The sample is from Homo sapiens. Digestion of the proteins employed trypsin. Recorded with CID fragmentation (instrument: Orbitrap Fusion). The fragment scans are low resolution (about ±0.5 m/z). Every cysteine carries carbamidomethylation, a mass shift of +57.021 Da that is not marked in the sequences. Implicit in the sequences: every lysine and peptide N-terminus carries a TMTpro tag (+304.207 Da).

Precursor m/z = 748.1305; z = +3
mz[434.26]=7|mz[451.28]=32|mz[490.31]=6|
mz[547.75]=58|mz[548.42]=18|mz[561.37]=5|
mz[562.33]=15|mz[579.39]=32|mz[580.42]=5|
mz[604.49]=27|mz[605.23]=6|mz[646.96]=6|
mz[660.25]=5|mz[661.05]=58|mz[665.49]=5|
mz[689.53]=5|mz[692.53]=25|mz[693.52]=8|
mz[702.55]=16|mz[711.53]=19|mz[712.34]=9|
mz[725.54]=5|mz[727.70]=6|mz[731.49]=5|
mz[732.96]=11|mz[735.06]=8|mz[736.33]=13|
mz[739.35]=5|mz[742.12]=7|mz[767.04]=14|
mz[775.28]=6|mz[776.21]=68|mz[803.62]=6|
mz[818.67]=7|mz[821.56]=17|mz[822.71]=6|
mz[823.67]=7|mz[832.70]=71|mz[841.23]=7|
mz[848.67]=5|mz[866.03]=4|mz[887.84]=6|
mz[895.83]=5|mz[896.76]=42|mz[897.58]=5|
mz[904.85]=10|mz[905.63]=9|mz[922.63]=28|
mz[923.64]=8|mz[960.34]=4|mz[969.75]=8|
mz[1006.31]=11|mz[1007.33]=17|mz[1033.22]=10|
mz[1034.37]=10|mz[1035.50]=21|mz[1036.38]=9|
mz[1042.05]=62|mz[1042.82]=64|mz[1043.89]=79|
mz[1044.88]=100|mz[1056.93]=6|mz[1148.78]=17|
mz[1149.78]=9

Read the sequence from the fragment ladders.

Since the precursor at m/z 748.1305 has charge 3+, its neutral mass is 2241.370 Da.

The y series goes from the C-terminus, and its starting value is water plus a proton (19.018):
y1 451.28: +432.26 = K(+304.21)
y2 579.39: +128.11 = Q
y3 692.53: +113.14 = L/I
y4 821.56: +129.03 = E
y5 922.63: +101.07 = T
y7 1148.78: +226.15 = a gap that may be E + P, or L/I + L/I (this step gives no order)
Gap between the last y ion and the whole peptide (MH+): 1093.60 = a gap (residues unknown)

Partial sequence: [1093.60][226.15]TELQK. L = Leu or Ile.

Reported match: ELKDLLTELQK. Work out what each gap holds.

Gap 1093.60 -> [TMTpro]-ELK[TMTpro]D (1093.663)
Gap 226.15 -> LL (226.168)
Whole peptide: calculated 2241.377 Da, measured 2241.370.

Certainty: 0.99
Explained peaks:
mz,ion
434.26,b1
451.28,y1
547.75,b4²⁺
561.37,y2-H2O
562.33,y2-NH3
579.39,y2
580.42,y2 iso1
604.49,b5²⁺
661.05,b6²⁺
692.53,y3
693.52,y3 iso1
702.55,b7-H2O²⁺
711.53,b7²⁺
767.04,b8-H2O²⁺
776.21,b8²⁺
803.62,y4-H2O
821.56,y4
822.71,y4 iso1
832.70,b9²⁺
848.67,y9²⁺
896.76,b10²⁺
922.63,y5
923.64,y5 iso1
1148.78,y7
1149.78,y7 iso1